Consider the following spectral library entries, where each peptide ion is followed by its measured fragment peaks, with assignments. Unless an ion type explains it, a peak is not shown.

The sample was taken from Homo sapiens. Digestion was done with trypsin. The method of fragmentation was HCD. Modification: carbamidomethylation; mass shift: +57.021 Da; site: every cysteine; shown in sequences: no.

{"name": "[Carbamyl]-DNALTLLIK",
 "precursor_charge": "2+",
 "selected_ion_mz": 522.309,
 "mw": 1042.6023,
 "mz": [129.102, 130.086, 131.045, 147.113, 159.040, 187.144, 197.128, 215.139, 227.175, 255.072, 256.056, 260.197, 273.083, 310.212, 328.223, 344.120, 373.281, 399.260, 441.306, 486.364, 587.412, 700.496, 771.533],
 "RelativeIntensity": [2443, 2847, 2998, 4919, 3936, 1396, 1814, 4148, 1687, 2651, 1693, 5942, 8374, 5029, 7788, 3765, 3992, 1390, 3887, 2710, 10000, 6162, 2764],
 "label": ["y1-H2O", "y1-NH3", "a1", "y1", "b1", "LT-CO internal", "LT-H2O internal", "LT internal", "LL internal", "b2-H2O", "b2-NH3", "y2", "b2", "LTL-H2O internal", "LTL internal", "b3", "y3", "ALTL internal", "LTLL internal", "y4", "y5", "y6", "y7"]}
Confidence in the match: almost certain